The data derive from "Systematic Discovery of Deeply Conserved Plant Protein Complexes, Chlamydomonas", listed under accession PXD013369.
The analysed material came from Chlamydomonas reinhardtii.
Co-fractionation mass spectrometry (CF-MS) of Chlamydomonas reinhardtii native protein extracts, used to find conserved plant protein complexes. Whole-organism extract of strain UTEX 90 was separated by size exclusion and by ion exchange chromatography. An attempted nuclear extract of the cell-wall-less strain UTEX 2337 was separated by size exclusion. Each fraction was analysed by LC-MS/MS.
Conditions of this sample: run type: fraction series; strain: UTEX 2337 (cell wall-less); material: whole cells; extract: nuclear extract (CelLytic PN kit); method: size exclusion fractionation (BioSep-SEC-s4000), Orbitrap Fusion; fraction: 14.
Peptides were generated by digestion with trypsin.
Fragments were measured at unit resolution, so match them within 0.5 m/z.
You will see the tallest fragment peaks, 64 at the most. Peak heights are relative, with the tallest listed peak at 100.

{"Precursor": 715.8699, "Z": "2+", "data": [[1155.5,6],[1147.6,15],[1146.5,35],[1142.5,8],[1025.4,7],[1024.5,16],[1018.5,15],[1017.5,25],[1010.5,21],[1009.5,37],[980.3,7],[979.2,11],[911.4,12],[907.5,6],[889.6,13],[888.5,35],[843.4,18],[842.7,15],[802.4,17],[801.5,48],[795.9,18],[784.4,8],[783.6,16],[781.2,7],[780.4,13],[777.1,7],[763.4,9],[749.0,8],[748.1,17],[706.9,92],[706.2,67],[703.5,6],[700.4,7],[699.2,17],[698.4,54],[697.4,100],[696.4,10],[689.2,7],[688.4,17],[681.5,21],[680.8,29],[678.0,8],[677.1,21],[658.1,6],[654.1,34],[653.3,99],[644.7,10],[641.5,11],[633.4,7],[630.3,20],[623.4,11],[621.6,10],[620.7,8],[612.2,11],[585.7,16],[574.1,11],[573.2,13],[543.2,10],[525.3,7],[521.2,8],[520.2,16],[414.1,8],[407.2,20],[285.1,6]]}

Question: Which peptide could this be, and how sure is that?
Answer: GGAVEESPALLMTR
P(correct): 0.99

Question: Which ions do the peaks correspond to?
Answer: y3+ (407.2), y4+ (520.2), y5+ (633.4), y7+ (801.5), y8+ (888.5), y9+ (1017.5), y10+ (1146.5), y11++ (623.4), b4+ (285.1), b5+ (414.1), b6+ (543.2), b7+ (630.3), b10+ (911.4), b11+ (1024.5), b12+ (1155.5), b6-H2O+ (525.3), b7-H2O+ (612.2), b9-H2O+ (780.4), precursor-H2O++ (706.9), y7+ isotope (802.4), y8+ isotope (889.6), y9+ isotope (1018.5), b11+ isotope (1025.4), y10+ isotope (1147.6)

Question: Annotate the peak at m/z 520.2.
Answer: m/z 520.2 = y4+; the last 4 residues (LMTR), charge 1+.